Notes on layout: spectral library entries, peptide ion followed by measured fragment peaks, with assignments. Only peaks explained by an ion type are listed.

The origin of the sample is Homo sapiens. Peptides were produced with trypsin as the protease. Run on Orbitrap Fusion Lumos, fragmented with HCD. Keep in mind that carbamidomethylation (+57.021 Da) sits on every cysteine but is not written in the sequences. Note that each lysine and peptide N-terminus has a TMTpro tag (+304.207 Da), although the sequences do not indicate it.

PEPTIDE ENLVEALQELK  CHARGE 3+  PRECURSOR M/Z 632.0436
305.214,169 "cleaved tag"
451.319,999 "y1"
548.298,151 "b2"
564.403,559 "y2"
661.383,501 "b3"
693.445,347 "y3"
760.451,281 "b4"
804.478,131 "y4-NH3"
821.503,236 "y4"
889.493,293 "b5"
960.530,434 "b6"
Match confidence: 99%

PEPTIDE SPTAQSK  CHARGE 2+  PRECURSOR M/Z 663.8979
305.214,157 "cleaved tag"
364.251,120 "a1"
392.246,856 "b1"
398.203,33 "internal PTAQ"
451.319,177 "y1"
468.277,76 "y6++"
538.351,295 "y2"
590.346,126 "b3"
633.388,44 "a4"
649.383,53 "y3-NH3"
654.892,145 "parent-H2O++"
655.384,63 "parent-NH3++"
661.383,176 "b4"
666.410,215 "y3"
737.447,188 "y4"
789.442,222 "b5"
838.494,63 "y5"
876.473,113 "b6"
917.536,48 "y6-H2O"
935.547,999 "y6"
Match confidence: 99%

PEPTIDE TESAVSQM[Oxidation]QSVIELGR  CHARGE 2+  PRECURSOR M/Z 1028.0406
305.213,31 "cleaved tag"
345.225,31 "y3"
406.262,62 "b1"
474.267,22 "y4"
535.303,25 "b2"
587.350,20 "y5"
622.336,51 "b3"
693.373,57 "b4"
773.450,23 "y7"
792.441,80 "b5"
879.473,22 "b6"
996.038,999 "parent-CH4SO++"
1007.530,32 "b7"
1019.037,43 "parent-H2O++"
1199.636,73 "y11-CH4SO"
1298.703,25 "y12-CH4SO"
1369.736,30 "y13-CH4SO"
1456.776,37 "y14-CH4SO"
1585.811,37 "y15-CH4SO"
Match confidence: 99%